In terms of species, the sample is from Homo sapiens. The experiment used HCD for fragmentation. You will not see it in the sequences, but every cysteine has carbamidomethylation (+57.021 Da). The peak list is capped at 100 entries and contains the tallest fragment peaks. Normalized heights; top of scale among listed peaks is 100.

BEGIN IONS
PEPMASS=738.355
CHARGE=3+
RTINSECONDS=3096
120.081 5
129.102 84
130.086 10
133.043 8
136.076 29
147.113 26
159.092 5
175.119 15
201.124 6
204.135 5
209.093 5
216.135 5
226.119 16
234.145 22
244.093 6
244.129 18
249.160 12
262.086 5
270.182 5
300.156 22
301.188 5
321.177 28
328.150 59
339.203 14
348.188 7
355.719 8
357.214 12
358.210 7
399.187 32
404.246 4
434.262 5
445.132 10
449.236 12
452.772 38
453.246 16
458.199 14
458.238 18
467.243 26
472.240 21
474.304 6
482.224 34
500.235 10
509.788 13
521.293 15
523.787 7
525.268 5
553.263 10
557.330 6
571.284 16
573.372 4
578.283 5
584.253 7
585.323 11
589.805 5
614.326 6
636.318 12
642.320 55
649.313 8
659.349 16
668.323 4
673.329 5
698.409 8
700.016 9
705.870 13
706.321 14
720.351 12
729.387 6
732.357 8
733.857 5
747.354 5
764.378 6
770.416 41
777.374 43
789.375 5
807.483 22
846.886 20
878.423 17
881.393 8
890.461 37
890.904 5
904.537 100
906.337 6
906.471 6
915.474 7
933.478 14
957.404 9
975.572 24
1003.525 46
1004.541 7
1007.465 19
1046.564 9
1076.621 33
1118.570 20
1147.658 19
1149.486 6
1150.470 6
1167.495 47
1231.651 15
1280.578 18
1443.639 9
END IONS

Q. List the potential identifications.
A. DRADLAKYICENQDSISSK
Reliability: firm, 99%

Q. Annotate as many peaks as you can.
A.
129.102 → y1-H2O
130.086 → y1-NH3
133.043 → C(cam) immonium
136.076 → Y immonium
147.113 → y1
216.135 → y2-H2O
234.145 → y2
300.156 → internal-ADL
321.177 → y3
434.262 → y4
458.199 → b4
458.238 → b8-H2O²⁺
467.243 → b8²⁺
521.293 → y5
523.787 → b9²⁺
571.284 → b5
584.253 → y10²⁺
614.326 → a6
636.318 → y6
642.320 → b6
668.323 → b11²⁺
700.016 → y18³⁺
732.357 → precursor-H2O³⁺
747.354 → y7-NH3
764.378 → y7
770.416 → b7
777.374 → y13-H2O²⁺
789.375 → b13²⁺
846.886 → b14²⁺
878.423 → y8
881.393 → b15-H2O²⁺
915.474 → b8-H2O
933.478 → b8
1007.465 → y9
1046.564 → b9
1149.486 → y10-H2O
1150.470 → y10-NH3
1167.495 → y10
1280.578 → y11
1443.639 → y12